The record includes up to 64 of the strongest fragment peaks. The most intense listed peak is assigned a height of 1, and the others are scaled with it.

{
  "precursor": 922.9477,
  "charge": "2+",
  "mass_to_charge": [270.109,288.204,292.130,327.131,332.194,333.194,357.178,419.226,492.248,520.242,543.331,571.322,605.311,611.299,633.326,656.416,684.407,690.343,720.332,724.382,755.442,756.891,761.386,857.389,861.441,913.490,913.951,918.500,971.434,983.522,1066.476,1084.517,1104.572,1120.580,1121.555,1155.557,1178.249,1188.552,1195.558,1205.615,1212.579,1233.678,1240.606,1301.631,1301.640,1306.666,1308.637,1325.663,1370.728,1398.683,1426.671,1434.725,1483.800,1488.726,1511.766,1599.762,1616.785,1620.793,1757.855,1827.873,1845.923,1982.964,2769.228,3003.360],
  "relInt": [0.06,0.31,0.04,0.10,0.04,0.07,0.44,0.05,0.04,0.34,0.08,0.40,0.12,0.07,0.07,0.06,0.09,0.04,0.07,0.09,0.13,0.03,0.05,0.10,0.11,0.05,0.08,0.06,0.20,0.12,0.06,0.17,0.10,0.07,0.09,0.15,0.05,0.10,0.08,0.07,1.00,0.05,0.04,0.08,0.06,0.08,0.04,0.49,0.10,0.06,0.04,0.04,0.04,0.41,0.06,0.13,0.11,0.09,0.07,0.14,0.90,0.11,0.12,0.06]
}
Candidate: DLQYIGALNHDWSGGAK, secure
Modifications: none
Intensity explained: 50%
Cleavages seen: 12 of 16
Protein: phospholipase C (plcN2, A0ABY3YY99)
Protein's organism: Streptomyces rimosus
Precursor neutral mass: 1843.881 Da
Residues whose order the peaks leave open: D1-L2, G14-K17
Fragment assignments:
- 332.194: y4
- 419.226: y5
- 605.311: y6
- 720.332: y7
- 857.389: y8
- 971.434: y9
- 1084.517: y10
- 1155.557: y11
- 1212.579: y12
- 1325.663: y13
- 1488.726: y14
- 1616.785: y15
- 357.178: b3
- 520.242: b4
- 633.326: b5
- 690.343: b6
- 761.386: b7
- 1240.606: b11
- 1426.671: b12
- 1195.558: y12-NH3
- 1308.637: y13-NH3
- 1599.762: y15-NH3
- 492.248: a4
- 1398.683: a12
- 913.951: precursor-H2O²⁺
- 292.130: int QY

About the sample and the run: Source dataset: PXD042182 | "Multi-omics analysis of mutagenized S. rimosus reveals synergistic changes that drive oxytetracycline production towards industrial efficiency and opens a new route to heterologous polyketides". Species sampled: Streptomyces rimosus subsp. rimosus. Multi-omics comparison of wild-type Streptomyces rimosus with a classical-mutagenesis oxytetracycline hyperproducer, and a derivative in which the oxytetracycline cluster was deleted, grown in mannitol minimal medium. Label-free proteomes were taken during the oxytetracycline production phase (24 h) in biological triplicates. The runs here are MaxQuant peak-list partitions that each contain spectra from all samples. Conditions of this sample: material: cells. Digestion of the proteins employed trypsin. MS instrument: Q Exactive HF. The peak lists were processed by MaxQuant, which moves fragments of known charge to their 1+ m/z.